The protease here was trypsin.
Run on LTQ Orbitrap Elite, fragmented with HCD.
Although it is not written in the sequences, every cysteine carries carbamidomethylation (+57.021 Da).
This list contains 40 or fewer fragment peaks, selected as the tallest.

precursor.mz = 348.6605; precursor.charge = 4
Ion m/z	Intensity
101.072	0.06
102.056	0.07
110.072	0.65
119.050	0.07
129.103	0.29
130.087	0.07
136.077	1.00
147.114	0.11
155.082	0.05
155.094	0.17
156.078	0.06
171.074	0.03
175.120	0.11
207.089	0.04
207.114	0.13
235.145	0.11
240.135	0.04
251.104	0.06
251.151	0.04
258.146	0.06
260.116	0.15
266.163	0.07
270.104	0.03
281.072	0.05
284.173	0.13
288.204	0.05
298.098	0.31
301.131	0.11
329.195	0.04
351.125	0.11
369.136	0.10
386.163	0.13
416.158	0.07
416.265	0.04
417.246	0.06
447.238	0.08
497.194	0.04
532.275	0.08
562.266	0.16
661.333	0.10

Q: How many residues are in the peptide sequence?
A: Number of residues: 11.

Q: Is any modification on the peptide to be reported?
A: Negative.

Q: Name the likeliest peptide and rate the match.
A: HCAQAYVDYHK
Probability: 99%

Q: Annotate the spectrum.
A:
Y immonium	136.077
H immonium	110.072
b2	298.098
y1-H2O	129.103
y4	562.266
y2	284.173
b3-H2O	351.125
internal-YH	301.131
y1	147.114
y5	661.333
b3	369.136
y3	447.238
y1-NH3	130.087
y2-H2O	266.163
internal-DYH	416.158
Q immonium	101.072
b4	497.194
a2	270.104

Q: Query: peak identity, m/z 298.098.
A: For m/z 298.098, the assignment is b2: the first 2 residues (HC), charge 1+.

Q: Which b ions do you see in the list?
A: b2, b3 and b4.

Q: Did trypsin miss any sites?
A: No missed cleavages.